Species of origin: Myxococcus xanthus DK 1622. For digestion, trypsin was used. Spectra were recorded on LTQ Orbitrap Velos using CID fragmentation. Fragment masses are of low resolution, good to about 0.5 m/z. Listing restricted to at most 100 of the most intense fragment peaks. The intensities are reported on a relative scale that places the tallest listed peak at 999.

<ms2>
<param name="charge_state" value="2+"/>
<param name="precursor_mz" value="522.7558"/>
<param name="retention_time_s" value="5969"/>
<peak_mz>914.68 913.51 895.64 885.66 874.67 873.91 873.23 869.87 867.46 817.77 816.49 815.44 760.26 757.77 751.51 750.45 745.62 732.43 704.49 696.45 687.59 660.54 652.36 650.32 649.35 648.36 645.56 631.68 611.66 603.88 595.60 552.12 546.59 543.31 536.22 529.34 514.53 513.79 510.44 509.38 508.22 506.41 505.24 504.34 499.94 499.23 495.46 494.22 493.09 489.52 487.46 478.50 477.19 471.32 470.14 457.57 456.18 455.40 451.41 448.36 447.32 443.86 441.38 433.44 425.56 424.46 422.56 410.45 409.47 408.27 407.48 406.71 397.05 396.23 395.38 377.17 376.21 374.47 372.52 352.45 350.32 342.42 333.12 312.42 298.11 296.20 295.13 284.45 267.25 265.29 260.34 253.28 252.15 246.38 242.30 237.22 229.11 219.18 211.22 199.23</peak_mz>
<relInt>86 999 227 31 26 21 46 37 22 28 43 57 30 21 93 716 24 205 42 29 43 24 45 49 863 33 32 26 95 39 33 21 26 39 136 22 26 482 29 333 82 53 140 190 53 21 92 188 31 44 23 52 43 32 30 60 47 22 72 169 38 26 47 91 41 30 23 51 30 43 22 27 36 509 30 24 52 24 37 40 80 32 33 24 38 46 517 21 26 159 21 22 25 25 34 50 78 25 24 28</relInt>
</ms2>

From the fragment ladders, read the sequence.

The precursor, m/z 522.7558 with charge state 2+, has neutral mass 1043.497 Da.

y ladder, starting at 19.018 for water plus a proton, read from the C-terminus:
y2 295.13: +276.11 = tentatively E + F, or E + M(+15.99), or L/I + Y, order unknown
y3 396.23: +101.10 = T
y4 509.38: +113.15 = L/I
The last y ion falls 535.12 short of MH+, which corresponds to residues not identified by this step

b ions: N-terminus first, starting mass one proton (1.007):
b ion 350.32: +349.31 = tentatively W + Y, order unknown
b ion 536.22: +185.90 = W
b ion 649.35: +113.13 = L/I
b ion 750.45: +101.10 = T
b ion 913.51: +163.06 = Y
Between the last b ion and the whole peptide (MH+ - H2O): 112.98 = L/I

Sequence with mass gaps: {349.31}WLTYL. L is written for L/I.

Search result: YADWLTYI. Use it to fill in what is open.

- YAD: calculated 349.127, observed 349.31
Whole peptide: calculated 1043.496 Da, measured 1043.497.

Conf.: 99%
Peak labels: 295.13 y2 +YI | 396.23 y3 +T | 509.38 y4 +L | 350.32 b3 +YAD | 536.22 b4 +W | 649.35 b5 +L | 750.45 b6 +T | 913.51 b7 +Y | 732.43 b6-H2O | 513.79 parent-H2O++ | 397.05 y3 isotope | 510.44 y4 isotope | 650.32 b5 isotope | 751.51 b6 isotope | 914.68 b7 isotope